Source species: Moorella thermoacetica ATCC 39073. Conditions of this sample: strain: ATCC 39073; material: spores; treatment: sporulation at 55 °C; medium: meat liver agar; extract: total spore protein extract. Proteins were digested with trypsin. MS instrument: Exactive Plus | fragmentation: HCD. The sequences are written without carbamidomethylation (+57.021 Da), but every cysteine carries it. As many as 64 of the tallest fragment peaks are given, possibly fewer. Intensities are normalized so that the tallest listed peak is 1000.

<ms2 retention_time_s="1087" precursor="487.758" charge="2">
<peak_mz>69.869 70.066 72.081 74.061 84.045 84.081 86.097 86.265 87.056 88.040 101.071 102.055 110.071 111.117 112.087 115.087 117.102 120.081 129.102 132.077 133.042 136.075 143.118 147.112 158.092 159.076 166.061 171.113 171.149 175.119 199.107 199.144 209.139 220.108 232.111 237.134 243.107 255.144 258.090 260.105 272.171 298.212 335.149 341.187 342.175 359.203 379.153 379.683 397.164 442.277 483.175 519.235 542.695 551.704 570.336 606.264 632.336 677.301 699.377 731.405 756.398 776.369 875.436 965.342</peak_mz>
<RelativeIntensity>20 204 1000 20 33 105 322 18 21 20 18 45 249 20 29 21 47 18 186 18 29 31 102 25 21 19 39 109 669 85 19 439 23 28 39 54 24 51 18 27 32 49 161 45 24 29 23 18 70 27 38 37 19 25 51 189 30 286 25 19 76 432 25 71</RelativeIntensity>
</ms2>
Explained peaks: 175.119 is y1; 272.171 is y2; 359.203 is y3; 519.235 is y4; 606.264 is y5; 677.301 is y6; 776.369 is y7; 875.436 is y8; 199.144 is b2; 298.212 is b3; 158.092 is y1-NH3; 255.144 is y2-NH3; 342.175 is y3-NH3; 379.683 is y7-H2O 2+; 171.149 is a2; 143.118 is int. VA-CO; 159.076 is int. AS; 171.113 is int. VA; 70.066 is imm(P); 72.081 is imm(V); 112.087 is imm(R-NH3); 133.042 is imm(C(cam))
Candidate sequences:
#1 VVVASCSPR (0.99)
Modifications: only the fixed ones | Calculated mass: 973.5015 Da | Share of listed intensity explained: 64% | Cleavages seen: 8 of 8 | Neutral mass: 973.501 Da